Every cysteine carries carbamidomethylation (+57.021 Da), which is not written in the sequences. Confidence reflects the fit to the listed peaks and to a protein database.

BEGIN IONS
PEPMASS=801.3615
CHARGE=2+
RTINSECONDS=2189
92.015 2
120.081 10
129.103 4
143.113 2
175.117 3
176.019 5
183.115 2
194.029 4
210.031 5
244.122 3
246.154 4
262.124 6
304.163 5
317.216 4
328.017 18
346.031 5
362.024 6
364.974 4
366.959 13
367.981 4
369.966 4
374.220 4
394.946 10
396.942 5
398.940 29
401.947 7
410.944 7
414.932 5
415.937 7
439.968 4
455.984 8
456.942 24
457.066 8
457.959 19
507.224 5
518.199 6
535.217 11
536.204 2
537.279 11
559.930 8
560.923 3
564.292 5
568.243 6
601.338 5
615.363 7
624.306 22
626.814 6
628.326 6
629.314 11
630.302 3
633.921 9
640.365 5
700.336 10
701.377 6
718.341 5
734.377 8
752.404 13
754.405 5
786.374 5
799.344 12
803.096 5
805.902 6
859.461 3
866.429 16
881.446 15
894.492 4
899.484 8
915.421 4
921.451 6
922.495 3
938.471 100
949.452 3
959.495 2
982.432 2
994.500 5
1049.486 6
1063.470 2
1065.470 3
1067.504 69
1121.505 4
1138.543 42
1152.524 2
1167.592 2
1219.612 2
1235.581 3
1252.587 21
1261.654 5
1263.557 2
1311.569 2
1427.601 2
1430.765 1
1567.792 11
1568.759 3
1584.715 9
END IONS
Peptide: SDFNAEGEKSYQAR, probability 0.99
PTMs: none
Elemental formula: C67H100N20O26
Precursor error: -2.1 ppm
Intensity explained: 43%
Bonds covered: 12 of 13
Neutral mass: 1600.708 Da
Residues whose order the peaks leave open: S1-D2
Explained peaks:
120.081,imm F
175.117,y1
246.154,y2
374.220,y3
535.217,b5
537.279,y4
624.306,y5
700.336,y12^2+
752.404,y6
881.446,y7
921.451,y8-NH3
938.471,y8
1049.486,y9-H2O
1067.504,y9
1121.505,y10-NH3
1138.543,y10
1235.581,y11-NH3
1252.587,y11
1427.601,b13

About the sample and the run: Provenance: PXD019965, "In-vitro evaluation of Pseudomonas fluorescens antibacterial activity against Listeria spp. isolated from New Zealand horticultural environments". Species of origin: Pseudomonas fluorescens. Sample details: material: cells; medium: BHI broth; time: 24 h growth; extract: whole-cell lysate, tryptic digest. enzyme=trypsin. The peptides were measured on TripleTOF 6600.